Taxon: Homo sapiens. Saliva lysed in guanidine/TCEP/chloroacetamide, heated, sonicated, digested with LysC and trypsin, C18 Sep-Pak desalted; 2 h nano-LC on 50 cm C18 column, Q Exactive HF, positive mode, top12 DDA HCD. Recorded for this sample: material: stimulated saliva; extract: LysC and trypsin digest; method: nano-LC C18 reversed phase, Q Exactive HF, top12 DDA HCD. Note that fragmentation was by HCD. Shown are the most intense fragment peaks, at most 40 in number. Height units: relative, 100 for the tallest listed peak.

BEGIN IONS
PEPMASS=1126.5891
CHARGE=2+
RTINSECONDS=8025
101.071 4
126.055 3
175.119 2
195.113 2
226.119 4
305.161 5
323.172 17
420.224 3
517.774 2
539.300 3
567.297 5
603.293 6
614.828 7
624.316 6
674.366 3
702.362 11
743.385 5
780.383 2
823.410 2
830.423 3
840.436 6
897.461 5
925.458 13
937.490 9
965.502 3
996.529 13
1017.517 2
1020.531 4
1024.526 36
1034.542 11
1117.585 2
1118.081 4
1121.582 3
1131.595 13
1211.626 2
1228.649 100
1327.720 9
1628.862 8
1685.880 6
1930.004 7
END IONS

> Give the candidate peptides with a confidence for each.
PPQPFGPGFVPPPPPPPYGPGR, probability 99%

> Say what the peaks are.
y1 at 175.119, y7 at 743.385, y8 at 840.436, y9 at 937.490, y10 at 1034.542, y11 at 1131.595, y12 at 1228.649, y12^2 at 614.828, y13 at 1327.720, y16 at 1628.862, y17 at 1685.880, y19 at 1930.004, y19^2 at 965.502, b2 at 195.113, b3 at 323.172, b4 at 420.224, b5 at 567.297, b6 at 624.316, b9 at 925.458, b10 at 1024.526, b11 at 1121.582, y8-17 at 823.410, y10-17 at 1017.517, y12-17 at 1211.626, b3-18 at 305.161, a5 at 539.300, a9 at 897.461, a10 at 996.529, p-18^2 at 1117.585, p-17^2 at 1118.081, internal-PQ at 226.119, internal-PFGPGF at 603.293, imm Q at 101.071

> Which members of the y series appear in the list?
y1, y7, y8, y9, y10, y11, y12, y13, y16, y17 and y19.

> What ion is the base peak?
It is y12 at m/z 1228.649: the last 12 residues (PPPPPPPYGPGR), charge 1+.

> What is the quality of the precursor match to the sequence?
From the calculated m/z, 1126.5862, an error of +2.6 ppm follows.